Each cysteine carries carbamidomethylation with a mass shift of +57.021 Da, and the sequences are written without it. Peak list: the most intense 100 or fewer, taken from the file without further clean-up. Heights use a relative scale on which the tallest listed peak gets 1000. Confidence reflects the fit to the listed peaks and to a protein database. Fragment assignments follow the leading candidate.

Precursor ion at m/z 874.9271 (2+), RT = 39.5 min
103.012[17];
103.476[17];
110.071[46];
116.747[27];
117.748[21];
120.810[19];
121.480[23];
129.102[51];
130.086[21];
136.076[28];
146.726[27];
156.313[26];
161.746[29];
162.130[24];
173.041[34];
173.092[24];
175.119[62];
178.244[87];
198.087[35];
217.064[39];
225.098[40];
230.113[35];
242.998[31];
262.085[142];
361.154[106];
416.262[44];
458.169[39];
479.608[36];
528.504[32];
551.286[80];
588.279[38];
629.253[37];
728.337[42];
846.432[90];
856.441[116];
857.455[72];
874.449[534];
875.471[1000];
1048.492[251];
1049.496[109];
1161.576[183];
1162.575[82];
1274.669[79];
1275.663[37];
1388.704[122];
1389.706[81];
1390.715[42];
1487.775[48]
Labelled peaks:
- y1, 175.119
- y3, 416.262
- y7, 846.432
- y9, 1048.492
- y10, 1161.576
- y11, 1274.669
- y12, 1388.704
- y13, 1487.775
- b2, 262.085
- b3, 361.154
- b5, 588.279
- b2-CH4SO, 198.087
- b4-NH3, 458.169
- y9 iso1, 1049.496
- y10 iso1, 1162.575
- y11 iso1, 1275.663
- y12 iso1, 1389.706
- y12 iso2, 1390.715
Sequence: M(ox)NVNLLSDTEAEQLR (high)
Modified residues: oxidation on M1
Formula: C71H121N21O28S
Theoretical neutral mass: 1747.8411 Da
Precursor mass error: -0.8 ppm
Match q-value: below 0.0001

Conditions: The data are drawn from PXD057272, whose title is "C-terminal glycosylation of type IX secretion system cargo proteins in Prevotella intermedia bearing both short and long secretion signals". The sample was prepared from Prevotella intermedia ATCC 25611 = DSM 20706. Sample conditions: strain: ATCC 25611; medium: brain-heart infusion and tryptic soy broth with hemin, vitamin K and cysteine; time: 24 h growth. Protease used: trypsin. The instrument used was Orbitrap Fusion Lumos.